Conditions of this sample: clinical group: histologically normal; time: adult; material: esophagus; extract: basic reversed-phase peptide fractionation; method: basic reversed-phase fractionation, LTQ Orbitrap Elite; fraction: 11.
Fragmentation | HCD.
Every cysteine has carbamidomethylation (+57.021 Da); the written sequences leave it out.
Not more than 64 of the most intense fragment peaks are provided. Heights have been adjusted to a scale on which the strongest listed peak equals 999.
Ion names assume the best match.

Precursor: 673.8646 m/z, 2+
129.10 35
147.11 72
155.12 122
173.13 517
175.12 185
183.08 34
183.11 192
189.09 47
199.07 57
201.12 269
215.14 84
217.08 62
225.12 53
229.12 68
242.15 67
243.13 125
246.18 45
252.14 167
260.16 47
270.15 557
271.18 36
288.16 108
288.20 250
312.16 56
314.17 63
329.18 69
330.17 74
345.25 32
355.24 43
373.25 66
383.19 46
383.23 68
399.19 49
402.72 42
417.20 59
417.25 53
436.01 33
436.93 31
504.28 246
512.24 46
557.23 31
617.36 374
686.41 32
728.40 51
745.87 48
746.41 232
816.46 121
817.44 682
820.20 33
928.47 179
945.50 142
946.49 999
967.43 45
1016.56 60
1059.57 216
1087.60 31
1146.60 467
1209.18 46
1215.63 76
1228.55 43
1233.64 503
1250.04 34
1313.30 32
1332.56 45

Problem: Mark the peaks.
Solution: 175.12 is y1, 288.20 is y2, 417.25 is y3, 504.28 is y4, 617.36 is y5, 746.41 is y6, 817.44 is y7, 946.49 is y8, 1059.57 is y9, 1146.60 is y10, 1233.64 is y11, 201.12 is b2, 288.16 is b3, 271.18 is y2-NH3, 728.40 is y6-H2O, 928.47 is y8-H2O, 1215.63 is y11-H2O, 183.11 is b2-H2O, 270.15 is b3-H2O, 383.23 is b4-H2O, 173.13 is a2, 260.16 is a3, 189.09 is internal SE-CO, 199.07 is internal SE-H2O, 215.14 is internal IE-CO, 217.08 is internal SE, 225.12 is internal IE-H2O, 243.13 is internal IE, 312.16 is internal SIE-H2O, 314.17 is internal IEA, 330.17 is internal SIE, 417.20 is internal SSIE

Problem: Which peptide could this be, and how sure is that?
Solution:
- ISSIEAQ(+0.98)LSELR 0.99

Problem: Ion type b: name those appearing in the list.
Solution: b2 and b3.